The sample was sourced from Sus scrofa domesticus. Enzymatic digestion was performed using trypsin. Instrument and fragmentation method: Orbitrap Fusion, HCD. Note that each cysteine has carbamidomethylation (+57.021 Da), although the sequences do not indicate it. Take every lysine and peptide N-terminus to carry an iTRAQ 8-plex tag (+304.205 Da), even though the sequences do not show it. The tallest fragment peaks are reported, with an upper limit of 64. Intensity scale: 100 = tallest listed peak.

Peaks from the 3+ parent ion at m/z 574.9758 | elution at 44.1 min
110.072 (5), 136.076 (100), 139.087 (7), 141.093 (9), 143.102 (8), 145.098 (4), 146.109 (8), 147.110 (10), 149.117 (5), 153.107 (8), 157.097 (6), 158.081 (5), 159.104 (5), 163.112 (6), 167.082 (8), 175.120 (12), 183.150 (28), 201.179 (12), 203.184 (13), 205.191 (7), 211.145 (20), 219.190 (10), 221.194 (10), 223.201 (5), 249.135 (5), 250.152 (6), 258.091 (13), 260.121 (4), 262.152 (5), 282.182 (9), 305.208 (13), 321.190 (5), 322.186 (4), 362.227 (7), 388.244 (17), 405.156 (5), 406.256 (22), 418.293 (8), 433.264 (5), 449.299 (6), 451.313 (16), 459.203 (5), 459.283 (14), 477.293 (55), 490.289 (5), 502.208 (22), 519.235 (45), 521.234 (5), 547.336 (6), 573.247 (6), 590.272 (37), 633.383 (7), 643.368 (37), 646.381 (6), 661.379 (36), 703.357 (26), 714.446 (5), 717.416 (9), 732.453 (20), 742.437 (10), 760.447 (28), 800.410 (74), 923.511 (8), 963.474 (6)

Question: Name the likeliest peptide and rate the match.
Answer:
#1 TAPSVYPLAPCSR 0.99

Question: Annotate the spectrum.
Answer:
| m/z | ion |
|---|---|
| 175.120 | y1 +R |
| 262.152 | y2 +S |
| 519.235 | y4 +PC |
| 260.121 | y4++ |
| 590.272 | y5 +A |
| 703.357 | y6 +L |
| 800.410 | y7 +P |
| 963.474 | y8 +Y |
| 406.256 | b1 +T |
| 477.293 | b2 +A |
| 661.379 | b4 +PS |
| 760.447 | b5 +V |
| 923.511 | b6 +Y |
| 405.156 | y3-NH3 |
| 502.208 | y4-NH3 |
| 573.247 | y5-NH3 |
| 459.283 | b2-H2O |
| 643.368 | b4-H2O |
| 742.437 | b5-H2O |
| 449.299 | a2 |
| 633.383 | a4 |
| 732.453 | a5 |
| 183.150 | internal PL-CO |
| 211.145 | internal PL |
| 258.091 | internal PC |
| 282.182 | internal PLA |
| 136.076 | immonium Y |

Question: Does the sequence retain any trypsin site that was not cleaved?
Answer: No missed sites.